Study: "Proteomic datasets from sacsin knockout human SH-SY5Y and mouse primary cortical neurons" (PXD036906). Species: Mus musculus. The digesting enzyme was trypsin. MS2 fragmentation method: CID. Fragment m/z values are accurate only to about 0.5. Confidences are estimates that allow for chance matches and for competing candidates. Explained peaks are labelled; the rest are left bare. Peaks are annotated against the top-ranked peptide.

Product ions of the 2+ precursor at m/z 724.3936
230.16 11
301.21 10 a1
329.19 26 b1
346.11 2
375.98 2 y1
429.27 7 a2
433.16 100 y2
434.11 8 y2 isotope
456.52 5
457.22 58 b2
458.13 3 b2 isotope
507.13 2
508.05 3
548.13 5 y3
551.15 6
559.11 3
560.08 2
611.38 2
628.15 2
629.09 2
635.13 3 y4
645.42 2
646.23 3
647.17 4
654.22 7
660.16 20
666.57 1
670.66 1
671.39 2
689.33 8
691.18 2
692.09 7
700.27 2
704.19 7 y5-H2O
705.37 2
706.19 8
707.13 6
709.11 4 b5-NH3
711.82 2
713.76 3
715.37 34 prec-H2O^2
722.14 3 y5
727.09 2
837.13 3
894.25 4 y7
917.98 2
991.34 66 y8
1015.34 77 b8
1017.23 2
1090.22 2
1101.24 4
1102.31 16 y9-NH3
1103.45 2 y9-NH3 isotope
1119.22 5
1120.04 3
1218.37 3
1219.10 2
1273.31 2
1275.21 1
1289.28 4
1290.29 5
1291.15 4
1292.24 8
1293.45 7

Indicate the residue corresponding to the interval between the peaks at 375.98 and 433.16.
Gap of 57.18 observed, consistent with residue mass 57.02 for glycine (G).

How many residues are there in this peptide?
A total of 10 residues.

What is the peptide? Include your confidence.
#1 [+229.1629]-VQPGDSSDGK[+229.1629] 99%

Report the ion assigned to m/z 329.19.
m/z 329.19 is assigned as b1, that is, the first residue (V), charge 1+.